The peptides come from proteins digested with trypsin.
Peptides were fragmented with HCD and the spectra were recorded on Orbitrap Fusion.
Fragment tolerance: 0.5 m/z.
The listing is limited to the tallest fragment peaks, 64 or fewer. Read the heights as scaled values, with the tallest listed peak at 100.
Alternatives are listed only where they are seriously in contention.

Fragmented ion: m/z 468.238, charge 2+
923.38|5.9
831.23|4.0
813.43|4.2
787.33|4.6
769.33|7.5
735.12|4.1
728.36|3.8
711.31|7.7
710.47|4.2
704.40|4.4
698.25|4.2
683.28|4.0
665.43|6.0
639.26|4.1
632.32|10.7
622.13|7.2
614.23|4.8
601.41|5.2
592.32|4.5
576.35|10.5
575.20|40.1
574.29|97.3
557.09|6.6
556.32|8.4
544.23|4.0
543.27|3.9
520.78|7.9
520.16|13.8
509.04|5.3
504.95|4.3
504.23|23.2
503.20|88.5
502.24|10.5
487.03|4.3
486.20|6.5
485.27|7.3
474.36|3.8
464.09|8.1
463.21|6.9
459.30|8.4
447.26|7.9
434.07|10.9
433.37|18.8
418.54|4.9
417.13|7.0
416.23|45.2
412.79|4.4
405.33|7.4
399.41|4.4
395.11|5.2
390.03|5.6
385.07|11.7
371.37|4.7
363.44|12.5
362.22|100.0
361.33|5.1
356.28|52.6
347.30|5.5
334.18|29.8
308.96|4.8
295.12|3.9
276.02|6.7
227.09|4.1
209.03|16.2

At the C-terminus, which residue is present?
R (arginine).

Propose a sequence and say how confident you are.
(pyro)-QLHASPSGR
Probability: 99%

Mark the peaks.
a3 = 334.18; y7++ = 356.28; b3 = 362.22; y4 = 416.23; y4 isotope = 417.13; b4 = 433.37; precursor-H2O++ = 459.30; y5-H2O = 485.27; b5-H2O = 502.24; y5 = 503.20; y5 isotope = 504.23; b5 = 520.16; y6-H2O = 556.32; y6 = 574.29; y6 isotope = 575.20; b7 = 704.40; y7 = 711.31

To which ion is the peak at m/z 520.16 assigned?
Peak m/z 520.16 -> b5: the first 5 residues (QLHAS), charge 1+.